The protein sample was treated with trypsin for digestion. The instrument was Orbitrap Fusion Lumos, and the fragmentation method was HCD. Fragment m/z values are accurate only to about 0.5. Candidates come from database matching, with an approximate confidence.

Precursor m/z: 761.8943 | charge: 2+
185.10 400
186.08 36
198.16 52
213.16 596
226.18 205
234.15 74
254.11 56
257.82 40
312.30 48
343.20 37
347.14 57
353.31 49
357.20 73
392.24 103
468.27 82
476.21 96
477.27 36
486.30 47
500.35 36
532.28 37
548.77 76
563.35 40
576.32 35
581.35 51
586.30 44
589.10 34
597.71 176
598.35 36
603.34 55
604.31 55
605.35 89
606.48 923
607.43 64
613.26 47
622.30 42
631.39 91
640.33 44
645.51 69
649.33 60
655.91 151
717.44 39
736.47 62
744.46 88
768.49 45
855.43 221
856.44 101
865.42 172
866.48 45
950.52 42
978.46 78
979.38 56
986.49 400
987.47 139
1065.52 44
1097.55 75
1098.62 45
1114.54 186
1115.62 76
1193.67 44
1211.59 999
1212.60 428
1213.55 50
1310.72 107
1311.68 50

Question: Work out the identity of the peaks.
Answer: 234.15 [y2]; 347.14 [y3]; 476.21 [y4]; 605.35 [y5]; 768.49 [y6]; 855.43 [y7]; 986.49 [y8]; 1114.54 [y9]; 1211.59 [y10]; 606.48 [y10(2+)]; 1310.72 [y11]; 655.91 [y11(2+)]; 213.16 [b2]; 312.30 [b3]; 1097.55 [y9-17]; 1193.67 [y10-18]; 392.24 [b4-17]; 185.10 [a2]; 477.27 [y4+i]; 856.44 [y7+i]; 987.47 [y8+i]; 1098.62 [y9-17+i]; 1115.62 [y9+i]; 1212.60 [y10+i]; 1311.68 [y11+i]

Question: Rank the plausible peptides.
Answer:
1. VIVPQMSYEEISK 99%